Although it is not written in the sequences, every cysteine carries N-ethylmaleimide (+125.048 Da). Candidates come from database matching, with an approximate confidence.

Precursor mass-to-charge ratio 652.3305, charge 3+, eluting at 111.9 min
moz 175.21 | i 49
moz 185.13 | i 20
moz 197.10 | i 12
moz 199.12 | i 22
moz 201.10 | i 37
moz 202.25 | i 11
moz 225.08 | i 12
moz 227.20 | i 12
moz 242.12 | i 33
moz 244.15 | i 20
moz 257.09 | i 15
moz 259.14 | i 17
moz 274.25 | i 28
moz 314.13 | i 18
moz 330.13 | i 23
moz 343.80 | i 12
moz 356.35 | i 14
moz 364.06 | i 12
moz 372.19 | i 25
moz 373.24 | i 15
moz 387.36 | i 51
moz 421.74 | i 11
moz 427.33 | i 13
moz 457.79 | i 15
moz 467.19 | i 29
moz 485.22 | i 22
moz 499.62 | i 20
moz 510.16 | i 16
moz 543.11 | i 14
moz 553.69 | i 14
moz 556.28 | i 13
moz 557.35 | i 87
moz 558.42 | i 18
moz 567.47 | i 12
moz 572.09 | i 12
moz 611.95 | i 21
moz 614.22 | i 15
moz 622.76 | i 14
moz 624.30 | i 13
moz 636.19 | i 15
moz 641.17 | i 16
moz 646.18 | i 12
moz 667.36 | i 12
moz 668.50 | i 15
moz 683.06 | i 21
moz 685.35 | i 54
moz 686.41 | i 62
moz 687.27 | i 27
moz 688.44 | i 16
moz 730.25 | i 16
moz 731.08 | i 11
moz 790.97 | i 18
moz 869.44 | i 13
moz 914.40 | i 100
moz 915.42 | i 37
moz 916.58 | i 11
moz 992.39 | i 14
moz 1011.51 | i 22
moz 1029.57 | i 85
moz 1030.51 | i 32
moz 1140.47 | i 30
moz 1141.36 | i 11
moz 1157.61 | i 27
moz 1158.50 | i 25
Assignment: EELIAELQDCEGLIVR [almost certain, 99%]
PTMs: only the fixed ones | Elemental formula: C84H139N21O30S | Precursor error: -1.1 ppm | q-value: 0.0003 | Neutral mass: 1953.970 Da | Order taken from the database: G12-L13
Assigned peaks: 175.21 y1 | 259.14 b2 | 274.25 y2 | 372.19 b3 | 387.36 y3 | 457.79 y7^2+ | 485.22 b4 | 556.28 b5 | 557.35 y5 | 558.42 y5 isotope | 667.36 b6-18 | 685.35 b6 | 686.41 y6 | 687.27 y6 isotope | 914.40 y7 | 915.42 y7 isotope | 1029.57 y8 | 1030.51 y8 isotope | 1157.61 y9 | 1158.50 y9 isotope

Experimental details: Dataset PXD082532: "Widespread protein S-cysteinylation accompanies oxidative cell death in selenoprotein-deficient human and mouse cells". Species listed for the study: Homo sapiens and Mus musculus. Sample details: extract: in-gel tryptic digest. Digested with trypsin. Spectra were recorded on Orbitrap Fusion Lumos using HCD fragmentation. Low-resolution MS/MS; allow 0.5 m/z on fragment masses.